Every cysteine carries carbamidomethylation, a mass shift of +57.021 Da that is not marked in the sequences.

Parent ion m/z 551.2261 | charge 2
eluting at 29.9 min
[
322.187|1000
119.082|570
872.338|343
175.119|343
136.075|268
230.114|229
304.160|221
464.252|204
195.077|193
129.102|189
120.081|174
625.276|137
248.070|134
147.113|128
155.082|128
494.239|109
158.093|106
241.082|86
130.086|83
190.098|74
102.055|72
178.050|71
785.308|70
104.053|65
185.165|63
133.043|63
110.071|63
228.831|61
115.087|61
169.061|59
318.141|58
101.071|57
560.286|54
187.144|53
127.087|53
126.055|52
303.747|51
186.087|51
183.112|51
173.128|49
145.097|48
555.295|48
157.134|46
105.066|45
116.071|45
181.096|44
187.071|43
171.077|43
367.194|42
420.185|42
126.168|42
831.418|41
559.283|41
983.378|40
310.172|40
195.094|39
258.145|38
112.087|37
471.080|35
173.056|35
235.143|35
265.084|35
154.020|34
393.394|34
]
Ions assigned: 101.07 (imm. Q) | 104.05 (imm. M) | 112.09 (imm. R-NH3) | 120.08 (imm. F) | 133.04 (imm. C(cam)) | 158.09 (y1-NH3) | 175.12 (y1) | 230.11 (b2) | 322.19 (y2) | 420.19 (y3-NH3) | 494.24 (y4) | 625.28 (y5) | 785.31 (y6) | 872.34 (y7) | 983.38 (y8-NH3)
Peptide: TQSCMGDFR, probability 0.99
Modified residues: only the fixed ones
Theoretical neutral mass: 1100.4379 Da
Share of listed intensity explained: 41%
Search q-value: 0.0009
Species: Drosophila melanogaster
Observed mass: 1100.438 Da
Order taken from the database: T1-Q2, G6-D7

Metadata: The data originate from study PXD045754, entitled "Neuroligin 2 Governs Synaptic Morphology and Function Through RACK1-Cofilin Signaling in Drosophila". The sample was sourced from Drosophila melanogaster. The sample: extract: affinity pull-down. Digestion enzyme: trypsin. Acquisition: HCD on Q Exactive.